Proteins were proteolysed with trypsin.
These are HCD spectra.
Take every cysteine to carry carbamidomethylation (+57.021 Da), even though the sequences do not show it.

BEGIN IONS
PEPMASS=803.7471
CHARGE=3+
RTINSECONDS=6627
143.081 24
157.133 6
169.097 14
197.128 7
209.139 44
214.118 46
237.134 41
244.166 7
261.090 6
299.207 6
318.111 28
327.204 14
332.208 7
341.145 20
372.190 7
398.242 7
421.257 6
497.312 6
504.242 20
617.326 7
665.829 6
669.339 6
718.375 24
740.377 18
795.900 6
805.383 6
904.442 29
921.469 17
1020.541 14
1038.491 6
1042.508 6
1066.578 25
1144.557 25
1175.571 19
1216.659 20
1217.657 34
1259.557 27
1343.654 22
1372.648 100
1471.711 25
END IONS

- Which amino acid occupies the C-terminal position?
  K, that is, lysine.

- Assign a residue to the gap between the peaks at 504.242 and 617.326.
  With a residue mass of 113.084, leucine or isoleucine (L/I) matches the gap of 113.084.

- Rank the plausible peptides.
  AAAIAVIHTAM[Oxidation]PAGDVWTIDQNK (very high)

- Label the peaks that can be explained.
  504.242 -> y4; 617.326 -> y5 +I; 718.375 -> y6 +T; 904.442 -> y7 +W; 1175.571 -> y10 +GDV; 1343.654 -> y12 +PA; 143.081 -> b2 +AA; 214.118 -> b3 +A; 327.204 -> b4 +I; 398.242 -> b5 +A; 497.312 -> b6 +V; 1066.578 -> b11; 372.190 -> y3-NH3; 1216.659 -> b13-H2O; 299.207 -> a4; 341.145 -> int PAGD; 421.257 -> int AVIH

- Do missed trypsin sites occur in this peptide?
  No site was missed.

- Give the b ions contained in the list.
  b2, b3, b4, b5, b6 and b11.

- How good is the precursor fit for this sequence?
  Calculation gives m/z 803.7459, hence an error of +1.5 ppm.

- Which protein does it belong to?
  Type IV fimbrial subunit (pilA, D3K481, Bdellovibrio bacteriovorus), residues 158 to 180.